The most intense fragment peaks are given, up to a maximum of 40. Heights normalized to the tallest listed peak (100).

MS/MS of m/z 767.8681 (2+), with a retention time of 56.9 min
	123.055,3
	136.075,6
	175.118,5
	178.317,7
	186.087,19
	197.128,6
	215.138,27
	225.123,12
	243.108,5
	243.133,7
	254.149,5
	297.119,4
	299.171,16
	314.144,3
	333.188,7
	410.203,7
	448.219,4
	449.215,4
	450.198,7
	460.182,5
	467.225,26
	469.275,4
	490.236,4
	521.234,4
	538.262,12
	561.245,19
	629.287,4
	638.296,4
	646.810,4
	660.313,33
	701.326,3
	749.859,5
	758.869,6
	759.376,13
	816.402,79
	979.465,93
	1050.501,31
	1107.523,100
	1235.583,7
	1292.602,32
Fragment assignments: 175.118 y1 +R | 333.188 y3 +SA | 561.245 y4 +C[Nethylmaleimide] | 660.313 y5 +V | 759.376 y6 +V | 816.402 y7 +G | 979.465 y8 +Y | 490.236 y8 2+ | 1050.501 y9 +A | 1107.523 y10 +G | 1235.583 y11 +Q | 1292.602 y12 +G | 646.810 y12 2+ | 243.133 b2 +EL | 638.296 y12-NH3 2+ | 225.123 b2-H2O | 410.203 b4-H2O | 467.225 b5-H2O | 538.262 b6-H2O | 701.326 b7-H2O | 215.138 a2 | 758.869 precursor-H2O 2+ | 186.087 internal GQ | 243.108 internal GQG | 299.171 internal LGQ | 314.144 internal GQGA | 136.075 imm. Y
Match: ELGQGAYGVVC[Nethylmaleimide]SAR, 0.99
Modifications: N-ethylmaleimide on C11
Formula: C65H103N19O22S
Theoretical neutral mass: 1533.7246 Da
Error: -1.9 ppm
Matched intensity: 90%
Bonds covered: 11 of 13
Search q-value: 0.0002
Residues the ladder does not order: E1-L2, S12-A13

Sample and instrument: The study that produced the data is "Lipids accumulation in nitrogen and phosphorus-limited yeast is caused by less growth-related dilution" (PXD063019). Organisms in this study: Yarrowia lipolytica and Rhodotorula toruloides. Sample details: strain: IFO0880; material: cells; method: label-free data-dependent acquisition, Orbitrap Fusion Lumos. The protease used was trypsin. Frag. method: HCD.